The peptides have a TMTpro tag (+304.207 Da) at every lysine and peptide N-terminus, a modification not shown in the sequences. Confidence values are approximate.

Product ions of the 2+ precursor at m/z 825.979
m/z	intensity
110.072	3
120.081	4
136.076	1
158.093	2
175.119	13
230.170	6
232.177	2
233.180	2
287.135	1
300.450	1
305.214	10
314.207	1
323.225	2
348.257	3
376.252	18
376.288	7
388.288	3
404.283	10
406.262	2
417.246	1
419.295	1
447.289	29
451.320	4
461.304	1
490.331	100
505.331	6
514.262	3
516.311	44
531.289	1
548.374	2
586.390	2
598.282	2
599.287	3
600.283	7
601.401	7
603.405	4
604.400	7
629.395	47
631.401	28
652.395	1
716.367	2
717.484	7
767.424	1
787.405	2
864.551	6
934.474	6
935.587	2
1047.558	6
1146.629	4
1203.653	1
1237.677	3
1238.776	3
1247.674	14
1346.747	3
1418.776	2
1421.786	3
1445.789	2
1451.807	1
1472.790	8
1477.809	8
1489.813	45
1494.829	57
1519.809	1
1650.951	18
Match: VTVLFAGQNIER (99%)
Molecular formula: C68[13C]7H124N18[15N]2O21
Intensity explained: 23%
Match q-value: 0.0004
Species: Homo sapiens
Residues the ladder does not order: G7-Q8, I10-E11
Labelled peaks: p at 1650.951, y11 at 1247.674, y1 at 175.119, cleaved tag at 305.214, b1 at 404.283, b4 at 717.484, b3 at 604.400, a1 at 376.288, y9 at 1047.558, b5 at 864.551, b2 at 505.331, y8 at 934.474, y10 at 1146.629, immonium F at 120.081, y4-NH3 at 514.262, b6 at 935.587, y1-NH3 at 158.093, y6 at 716.367, y7 at 787.405, b3-H2O at 586.390, y3 at 417.246, y2-NH3 at 287.135, y4 at 531.289

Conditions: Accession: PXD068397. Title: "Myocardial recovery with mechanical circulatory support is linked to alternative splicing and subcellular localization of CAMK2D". Sample: Homo sapiens. Digestion: trypsin. The mass spectrometer used for acquisition was Q Exactive HF-X. Peaks come from MaxQuant's processed lists, in which most multiply charged fragments are given as 1+.